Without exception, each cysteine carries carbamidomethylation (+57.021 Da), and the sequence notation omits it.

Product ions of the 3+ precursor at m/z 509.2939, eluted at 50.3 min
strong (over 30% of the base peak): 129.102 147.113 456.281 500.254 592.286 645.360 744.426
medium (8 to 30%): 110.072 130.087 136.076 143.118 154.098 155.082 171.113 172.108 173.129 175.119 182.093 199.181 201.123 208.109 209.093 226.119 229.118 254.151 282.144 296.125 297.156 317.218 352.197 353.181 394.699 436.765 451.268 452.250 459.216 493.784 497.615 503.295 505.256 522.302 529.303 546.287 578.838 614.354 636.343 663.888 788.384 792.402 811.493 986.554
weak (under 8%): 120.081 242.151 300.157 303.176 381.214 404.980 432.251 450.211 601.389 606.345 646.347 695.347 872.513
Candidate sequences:
1. QAVAVANKVVNDGIK | 99%
Mass error: -1.6 ppm
Matched intensity: 50%
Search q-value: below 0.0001
Residues the ladder does not order: Q1-A2, G13-I14
Matched peaks: 147.113 (y(1)); 317.218 (y(3)); 432.251 (y(4)); 546.287 (y(5)); 645.360 (y(6)); 744.426 (y(7)); 872.513 (y(8)); 436.765 (y(8)^2); 986.554 (y(9)); 493.784 (y(9)^2); 529.303 (y(10)^2); 578.838 (y(11)^2); 614.354 (y(12)^2); 663.888 (y(13)^2); 129.102 (y(1)-H2O); 130.087 (y(1)-NH3); 182.093 (b(2)-H2O); 282.144 (b(3)-NH3); 352.197 (b(4)-H2O); 353.181 (b(4)-NH3); 451.268 (b(5)-H2O); 452.250 (b(5)-NH3); 522.302 (b(6)-H2O); 636.343 (b(7)-H2O); 172.108 (a(2)); 503.295 (precursor-H2O^3); 143.118 (AV-CO internal); 171.113 (AV internal); 242.151 (AVA internal)

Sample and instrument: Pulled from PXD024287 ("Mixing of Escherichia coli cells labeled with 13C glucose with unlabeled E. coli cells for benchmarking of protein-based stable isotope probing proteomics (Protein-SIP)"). Sampled organism(s): Escherichia coli. Benchmark for protein-based stable isotope probing (Protein-SIP) algorithms. Escherichia coli was grown to near-complete labeling on M9 glucose in which 1% or 10% of the glucose was single-carbon (13C2) or fully labeled (13C1-6) 13C glucose, in triplicate cultures. Labeled cells were then mixed with unlabeled cells at fixed ratios (50% to 99% unlabeled) to test quantification of partial labeling. Sample details: strain: K-12; material: cell pellet; medium: M9 minimal medium with glucose. Protein digestion was performed with trypsin. Fragmentation by HCD; spectra measured on Q Exactive Plus.